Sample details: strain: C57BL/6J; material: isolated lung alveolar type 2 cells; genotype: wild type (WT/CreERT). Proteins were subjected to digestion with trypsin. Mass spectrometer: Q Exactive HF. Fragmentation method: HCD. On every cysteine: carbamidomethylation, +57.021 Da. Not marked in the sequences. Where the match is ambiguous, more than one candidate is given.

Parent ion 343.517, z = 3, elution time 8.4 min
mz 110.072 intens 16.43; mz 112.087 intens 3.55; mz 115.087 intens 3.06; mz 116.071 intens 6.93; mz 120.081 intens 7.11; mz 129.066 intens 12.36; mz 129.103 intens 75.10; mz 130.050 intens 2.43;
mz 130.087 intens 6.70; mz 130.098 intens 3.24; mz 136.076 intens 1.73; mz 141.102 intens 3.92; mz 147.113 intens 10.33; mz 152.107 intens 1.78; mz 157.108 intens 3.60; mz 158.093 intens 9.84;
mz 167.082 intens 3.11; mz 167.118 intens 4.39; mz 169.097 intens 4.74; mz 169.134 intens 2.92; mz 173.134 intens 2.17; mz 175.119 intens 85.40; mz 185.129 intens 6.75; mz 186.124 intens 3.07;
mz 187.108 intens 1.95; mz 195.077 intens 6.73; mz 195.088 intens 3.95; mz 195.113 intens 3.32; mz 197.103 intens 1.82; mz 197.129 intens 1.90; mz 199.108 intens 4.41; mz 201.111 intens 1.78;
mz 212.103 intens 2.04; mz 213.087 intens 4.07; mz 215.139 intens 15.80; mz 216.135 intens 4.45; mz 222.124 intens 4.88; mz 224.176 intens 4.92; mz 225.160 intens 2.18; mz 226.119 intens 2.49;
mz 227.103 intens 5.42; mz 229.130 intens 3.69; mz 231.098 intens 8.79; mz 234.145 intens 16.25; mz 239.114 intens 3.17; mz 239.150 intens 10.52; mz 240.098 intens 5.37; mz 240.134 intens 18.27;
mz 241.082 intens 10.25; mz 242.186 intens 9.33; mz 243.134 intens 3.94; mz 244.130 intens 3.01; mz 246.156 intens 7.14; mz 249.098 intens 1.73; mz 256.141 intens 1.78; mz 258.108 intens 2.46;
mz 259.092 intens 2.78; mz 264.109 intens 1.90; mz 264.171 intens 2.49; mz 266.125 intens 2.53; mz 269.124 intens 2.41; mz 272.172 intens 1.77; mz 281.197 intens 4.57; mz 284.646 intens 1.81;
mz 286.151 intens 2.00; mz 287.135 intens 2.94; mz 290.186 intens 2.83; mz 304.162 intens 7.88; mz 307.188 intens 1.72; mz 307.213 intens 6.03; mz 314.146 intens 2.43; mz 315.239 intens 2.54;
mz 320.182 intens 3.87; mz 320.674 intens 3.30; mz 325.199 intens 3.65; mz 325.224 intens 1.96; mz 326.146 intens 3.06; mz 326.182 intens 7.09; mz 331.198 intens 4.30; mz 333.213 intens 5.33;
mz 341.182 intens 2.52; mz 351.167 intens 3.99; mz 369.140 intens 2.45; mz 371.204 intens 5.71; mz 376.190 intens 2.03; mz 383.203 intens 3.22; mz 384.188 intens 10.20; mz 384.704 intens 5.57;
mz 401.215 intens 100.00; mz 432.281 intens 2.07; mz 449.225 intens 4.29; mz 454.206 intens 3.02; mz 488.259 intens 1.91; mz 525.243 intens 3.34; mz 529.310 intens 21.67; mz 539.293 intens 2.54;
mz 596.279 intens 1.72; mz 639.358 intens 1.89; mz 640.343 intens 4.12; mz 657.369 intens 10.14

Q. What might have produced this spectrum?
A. LEEQKPER - 99%

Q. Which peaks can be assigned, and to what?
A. 112.087: immonium R-NH3; 157.108: y(1)-H2O; 158.093: y(1)-NH3; 175.119: y(1); 199.108: int. PE-CO; 201.111: y(3)(2+); 215.139: a(2); 227.103: int. PE; 231.098: int. EE-CO; 240.098: int. EQ-H2O; 241.082: int. EE-H2O; 243.134: b(2); 258.108: int. EQ; 259.092: int. EE; 286.151: y(2)-H2O; 287.135: y(2)-NH3; 304.162: y(2); 320.182: y(5)-H2O(2+); 320.674: y(5)-NH3(2+); 383.203: y(3)-H2O; 384.188: y(3)-NH3; 384.704: y(6)-H2O(2+); 401.215: y(3); 449.225: y(7)-H2O(2+); 529.310: y(4); 639.358: y(5)-H2O; 640.343: y(5)-NH3; 657.369: y(5)

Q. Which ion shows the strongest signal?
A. m/z 401.215 is identified as y(3), representing the last 3 residues (PER), charge 1+.